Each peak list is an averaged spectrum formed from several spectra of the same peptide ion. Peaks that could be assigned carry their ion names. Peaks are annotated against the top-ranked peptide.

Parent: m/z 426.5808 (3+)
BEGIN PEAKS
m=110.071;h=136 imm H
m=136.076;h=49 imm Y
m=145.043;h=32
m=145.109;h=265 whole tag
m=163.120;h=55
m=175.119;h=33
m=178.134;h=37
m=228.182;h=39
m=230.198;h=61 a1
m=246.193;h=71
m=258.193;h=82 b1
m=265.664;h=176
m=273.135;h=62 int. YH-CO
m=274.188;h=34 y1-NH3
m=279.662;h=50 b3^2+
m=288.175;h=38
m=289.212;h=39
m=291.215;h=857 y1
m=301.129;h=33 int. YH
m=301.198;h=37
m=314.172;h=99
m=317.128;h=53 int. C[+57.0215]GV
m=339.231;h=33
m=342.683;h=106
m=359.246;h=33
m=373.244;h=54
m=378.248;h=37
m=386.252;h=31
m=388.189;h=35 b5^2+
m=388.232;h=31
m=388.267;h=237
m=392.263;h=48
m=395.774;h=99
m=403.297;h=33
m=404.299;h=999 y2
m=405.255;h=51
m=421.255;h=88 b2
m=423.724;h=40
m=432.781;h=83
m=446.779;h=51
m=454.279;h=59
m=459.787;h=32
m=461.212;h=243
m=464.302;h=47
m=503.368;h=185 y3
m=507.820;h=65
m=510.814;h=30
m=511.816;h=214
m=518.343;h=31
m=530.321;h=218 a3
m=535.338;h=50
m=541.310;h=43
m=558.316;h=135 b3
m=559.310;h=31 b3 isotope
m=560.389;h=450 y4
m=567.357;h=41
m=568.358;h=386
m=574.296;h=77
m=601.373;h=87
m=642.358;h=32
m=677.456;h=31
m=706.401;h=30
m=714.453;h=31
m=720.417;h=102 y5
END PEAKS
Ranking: {"[+144.1021]-IYHC[+57.0215]GVLK[+144.1021]": "confident"}
Explained intensity: 55%

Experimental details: The sample originates from Plasmodium falciparum. Peptide fragmentation: HCD.